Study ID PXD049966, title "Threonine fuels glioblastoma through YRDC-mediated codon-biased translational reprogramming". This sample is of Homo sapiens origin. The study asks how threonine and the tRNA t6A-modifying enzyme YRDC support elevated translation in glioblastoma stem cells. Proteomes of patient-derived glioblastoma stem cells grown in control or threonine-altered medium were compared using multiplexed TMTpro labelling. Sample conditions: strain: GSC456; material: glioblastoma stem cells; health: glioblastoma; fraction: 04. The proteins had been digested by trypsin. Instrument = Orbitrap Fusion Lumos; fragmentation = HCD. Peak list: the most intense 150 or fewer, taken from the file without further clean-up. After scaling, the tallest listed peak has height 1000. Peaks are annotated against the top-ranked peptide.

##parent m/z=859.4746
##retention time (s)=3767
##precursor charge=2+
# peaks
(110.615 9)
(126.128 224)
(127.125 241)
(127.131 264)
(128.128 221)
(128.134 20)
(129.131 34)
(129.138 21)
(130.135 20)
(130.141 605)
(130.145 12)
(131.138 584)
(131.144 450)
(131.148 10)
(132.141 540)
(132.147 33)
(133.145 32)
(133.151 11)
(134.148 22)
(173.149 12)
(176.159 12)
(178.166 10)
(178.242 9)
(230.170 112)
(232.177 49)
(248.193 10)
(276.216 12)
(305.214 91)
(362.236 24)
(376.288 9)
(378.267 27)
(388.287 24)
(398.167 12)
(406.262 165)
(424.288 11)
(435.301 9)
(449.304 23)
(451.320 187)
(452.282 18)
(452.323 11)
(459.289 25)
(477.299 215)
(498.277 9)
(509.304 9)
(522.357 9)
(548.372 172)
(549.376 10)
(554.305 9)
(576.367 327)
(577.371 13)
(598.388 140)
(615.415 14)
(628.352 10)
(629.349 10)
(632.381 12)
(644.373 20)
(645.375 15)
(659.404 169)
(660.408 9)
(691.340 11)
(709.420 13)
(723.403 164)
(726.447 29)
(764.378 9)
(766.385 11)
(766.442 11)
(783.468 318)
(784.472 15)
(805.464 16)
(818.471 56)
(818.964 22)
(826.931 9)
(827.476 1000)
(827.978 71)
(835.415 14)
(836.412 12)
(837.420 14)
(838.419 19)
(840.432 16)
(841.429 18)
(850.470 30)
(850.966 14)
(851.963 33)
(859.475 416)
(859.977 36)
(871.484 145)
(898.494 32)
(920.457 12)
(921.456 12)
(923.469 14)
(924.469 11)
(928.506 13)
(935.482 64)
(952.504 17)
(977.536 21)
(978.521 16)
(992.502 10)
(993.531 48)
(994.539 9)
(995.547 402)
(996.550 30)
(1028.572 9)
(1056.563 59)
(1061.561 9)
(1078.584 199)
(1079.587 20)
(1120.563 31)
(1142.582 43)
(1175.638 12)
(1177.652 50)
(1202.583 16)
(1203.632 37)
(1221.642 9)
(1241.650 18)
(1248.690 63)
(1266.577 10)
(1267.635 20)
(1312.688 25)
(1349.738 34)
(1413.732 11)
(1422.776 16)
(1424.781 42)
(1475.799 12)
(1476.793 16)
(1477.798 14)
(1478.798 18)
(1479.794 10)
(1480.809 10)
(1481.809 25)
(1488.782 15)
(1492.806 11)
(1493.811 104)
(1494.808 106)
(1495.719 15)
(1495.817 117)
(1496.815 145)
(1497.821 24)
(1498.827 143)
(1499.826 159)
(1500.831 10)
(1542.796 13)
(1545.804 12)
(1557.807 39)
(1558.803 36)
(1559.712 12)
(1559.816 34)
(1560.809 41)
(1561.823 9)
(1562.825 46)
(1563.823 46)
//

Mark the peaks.
y1 +K(tmtpro) at 451.320, y2 +F at 598.388, y3 +Q at 726.447, y4 +G at 783.468, y5 +D at 898.494, y6 +P at 995.547, y6++ at 498.277, y7 +M(ox) at 1142.582, y8 +V at 1241.650, y9 +A at 1312.688, b1 +(tmtpro)-T at 406.262, b2 +A at 477.299, b3 +V at 576.367, b4 +M(ox) at 723.403, b6 +PD at 935.482, b7 +G at 992.502, b8 +Q at 1120.563, b9 +F at 1267.635, y3-NH3 at 709.420, y4-NH3 at 766.442, y6-H2O at 977.536, y6-NH3 at 978.521, y7-CH4SO at 1078.584, y8-CH4SO at 1177.652, y9-CH4SO at 1248.690, b2-H2O at 459.289, b4-CH4SO at 659.404, b6-CH4SO at 871.484, b7-CH4SO at 928.506, b8-CH4SO at 1056.563, b9-CH4SO at 1203.632, a1 at 378.267, a2 at 449.304, a3 at 548.372, precursor-CH4SO++ at 827.476, precursor-H2O++ at 850.470, precursor++ at 859.475, int PDGQ at 398.167, tag ion at 305.214, tag reporter at 126.128, tag reporter at 127.125, tag reporter at 127.131, tag reporter at 128.128, tag reporter at 128.134, tag reporter at 129.131, tag reporter at 129.138, tag reporter at 130.135, tag reporter at 130.141, tag reporter at 130.145, tag reporter at 131.138, tag reporter at 131.144, tag reporter at 131.148, tag reporter at 132.141, tag reporter at 132.147, tag reporter at 133.145, tag reporter at 133.151, tag reporter at 134.148, y1 isotope at 452.323, a3 isotope at 549.376, b3 isotope at 577.371, b4-CH4SO isotope at 660.408, y4 isotope at 784.472, precursor-CH4SO++ isotope at 827.978, precursor-H2O++ isotope at 850.966, precursor++ isotope at 859.977, y6 isotope at 996.550, y7-CH4SO isotope at 1079.587

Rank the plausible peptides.
(tmtpro)-TAVM(ox)PDGQFK(tmtpro) (0.99)